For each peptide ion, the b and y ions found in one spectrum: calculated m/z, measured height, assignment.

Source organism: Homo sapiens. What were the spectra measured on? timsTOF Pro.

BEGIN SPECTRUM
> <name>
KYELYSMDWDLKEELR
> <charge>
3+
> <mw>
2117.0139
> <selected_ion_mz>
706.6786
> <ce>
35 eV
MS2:
[288.203,66] = y2
[394.237,89] = y6^2
[417.246,14] = y3
[544.790,68] = y8^2
[546.288,65] = y4
[602.304,48] = y9^2
[608.771,26] = b9^2
[667.824,64] = y10^2
[674.383,39] = y5
[697.356,61] = b5
[711.340,68] = y11^2
[787.467,58] = y6
[792.872,100] = y12^2
[849.414,73] = y13^2
[851.395,64] = b13^2
[902.494,93] = y7
[913.935,64] = y14^2
[915.428,61] = b7
[995.467,42] = y15^2
[1030.455,85] = b8
[1088.573,66] = y8
[1203.600,33] = y9
[1331.561,46] = b10
[1334.641,49] = y10
END SPECTRUM

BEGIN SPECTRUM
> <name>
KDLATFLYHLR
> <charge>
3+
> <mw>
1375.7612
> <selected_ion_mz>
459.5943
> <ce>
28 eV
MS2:
[288.203,39] = y2
[425.262,100] = y3
[428.250,63] = b4
[510.785,44] = y8^2
[529.298,50] = b5
[588.325,58] = y4
[676.366,67] = b6
[701.409,34] = y5
[848.478,30] = y6
[949.525,28] = y7
[952.514,17] = b8
[1020.562,24] = y8
END SPECTRUM

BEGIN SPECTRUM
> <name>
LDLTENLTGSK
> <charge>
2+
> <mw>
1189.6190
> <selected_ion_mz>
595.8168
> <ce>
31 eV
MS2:
[392.214,57] = y4
[619.341,54] = y6
[686.336,41] = b6
[748.384,43] = y7
[849.431,49] = y8
[962.515,100] = y9
[1077.542,10] = y10
END SPECTRUM

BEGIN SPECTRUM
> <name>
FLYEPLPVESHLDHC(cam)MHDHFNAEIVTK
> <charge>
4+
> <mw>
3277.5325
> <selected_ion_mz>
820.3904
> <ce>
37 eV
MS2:
[248.160,92] = y2
[261.160,95] = b2
[424.223,100] = b3
[460.313,66] = y4
[553.266,55] = b4
[589.356,45] = y5
[660.393,22] = y6
[801.364,41] = y13^2
[921.504,79] = y8
[959.524,6] = b8
[983.949,75] = y16^2
[984.953,76] = b16^2
[1095.994,88] = y18^2
[1173.590,26] = y10
[1312.657,19] = b11
[1363.644,72] = y23^2
END SPECTRUM

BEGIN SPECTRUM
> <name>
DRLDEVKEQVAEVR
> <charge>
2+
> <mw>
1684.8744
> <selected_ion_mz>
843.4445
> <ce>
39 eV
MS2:
[274.187,85] = y2
[403.230,77] = y3
[500.246,78] = b4
[573.336,20] = y5
[629.289,100] = b5
[728.357,54] = b6
[830.437,84] = y7
[856.452,79] = b7
[958.532,37] = y8
[985.495,63] = b8
[1057.600,72] = y9
[1113.553,62] = b9
[1186.643,86] = y10
[1412.702,89] = b12
END SPECTRUM

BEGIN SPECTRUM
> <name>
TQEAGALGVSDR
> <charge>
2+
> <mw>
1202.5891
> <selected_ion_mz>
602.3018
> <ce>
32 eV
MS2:
[230.114,47] = b2
[359.156,46] = b3
[533.268,51] = y5
[646.352,35] = y6
[717.389,46] = y7
[774.410,43] = y8
[845.448,100] = y9
[974.490,48] = y10
END SPECTRUM

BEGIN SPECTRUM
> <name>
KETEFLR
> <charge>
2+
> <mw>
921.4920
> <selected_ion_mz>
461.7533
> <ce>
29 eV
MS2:
[258.145,15] = b2
[288.203,25] = y2
[435.271,34] = y3
[564.314,29] = y4
[665.362,100] = y5
[748.388,4] = b6
[794.404,80] = y6
END SPECTRUM

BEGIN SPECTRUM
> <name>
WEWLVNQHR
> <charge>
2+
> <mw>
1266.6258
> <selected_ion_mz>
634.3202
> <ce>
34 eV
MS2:
[312.178,47] = y2
[316.129,100] = b2
[440.236,47] = y3
[502.208,32] = b3
[554.279,31] = y4
[615.293,36] = b4
[653.348,97] = y5
[766.432,29] = y6
[952.511,39] = y7
[1081.554,13] = y8
END SPECTRUM

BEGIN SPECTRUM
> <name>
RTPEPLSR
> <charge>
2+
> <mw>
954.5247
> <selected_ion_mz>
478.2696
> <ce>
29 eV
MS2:
[258.156,76] = b2
[472.288,100] = y4
[484.251,40] = b4
[581.304,71] = b5
[601.330,55] = y5
[694.388,57] = b6
[698.383,65] = y6
[781.420,74] = b7
[799.431,63] = y7
END SPECTRUM

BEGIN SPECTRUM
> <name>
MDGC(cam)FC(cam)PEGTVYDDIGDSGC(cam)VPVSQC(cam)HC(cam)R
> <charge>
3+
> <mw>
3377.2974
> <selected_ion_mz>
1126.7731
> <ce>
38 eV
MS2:
[522.229,92] = y8^2
[611.195,9] = b5
[847.330,56] = y6
[923.885,72] = y16^2
[1043.451,66] = y8
[1062.930,100] = y18^2
[1304.547,62] = y23^2
[1384.562,55] = y24^2
END SPECTRUM

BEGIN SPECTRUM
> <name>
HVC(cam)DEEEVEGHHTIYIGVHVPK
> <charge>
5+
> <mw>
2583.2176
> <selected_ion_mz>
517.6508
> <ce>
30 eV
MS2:
[397.165,27] = b3
[512.192,31] = b4
[513.311,67] = y9^2
[632.364,100] = y11^2
[636.383,48] = y6
[641.235,58] = b5
[749.467,36] = y7
[770.277,32] = b6
[899.320,79] = b7
[912.530,40] = y8
END SPECTRUM

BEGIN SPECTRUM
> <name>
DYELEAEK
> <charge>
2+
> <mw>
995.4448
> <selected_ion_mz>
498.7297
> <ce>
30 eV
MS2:
[276.155,35] = y2
[347.193,77] = y3
[476.235,32] = y4
[589.319,24] = y5
[650.267,100] = b5
[721.304,69] = b6
[850.346,47] = b7
END SPECTRUM

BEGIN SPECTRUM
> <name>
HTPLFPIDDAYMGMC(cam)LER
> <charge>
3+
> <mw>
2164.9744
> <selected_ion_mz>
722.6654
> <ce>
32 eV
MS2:
[347.190,64] = b6^2
[417.246,63] = y3
[448.693,71] = y7^2
[449.251,60] = b4
[554.277,61] = b10^2
[577.276,39] = y4
[596.319,65] = b5
[701.329,51] = b12^2
[708.317,29] = y5
[765.338,100] = y6
[785.839,71] = y13^2
[806.456,26] = b7
[896.379,61] = y7
[921.483,40] = b8
[1036.510,26] = b9
[1059.442,5] = y8
[1107.547,61] = b10
[1360.533,33] = y11
[1458.672,27] = b13
[1473.617,29] = y12
END SPECTRUM

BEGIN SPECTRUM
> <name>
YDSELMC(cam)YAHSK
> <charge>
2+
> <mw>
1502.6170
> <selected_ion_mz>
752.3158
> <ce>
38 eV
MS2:
[366.130,100] = b3
[371.204,65] = y3
[442.241,95] = y4
[495.172,46] = b4
[605.304,60] = y5
[608.256,49] = b5
[765.335,56] = y6
[896.375,75] = y7
[1009.459,37] = y8
[1133.428,37] = b9
[1138.502,27] = y9
[1225.534,27] = y10
[1340.561,14] = y11
END SPECTRUM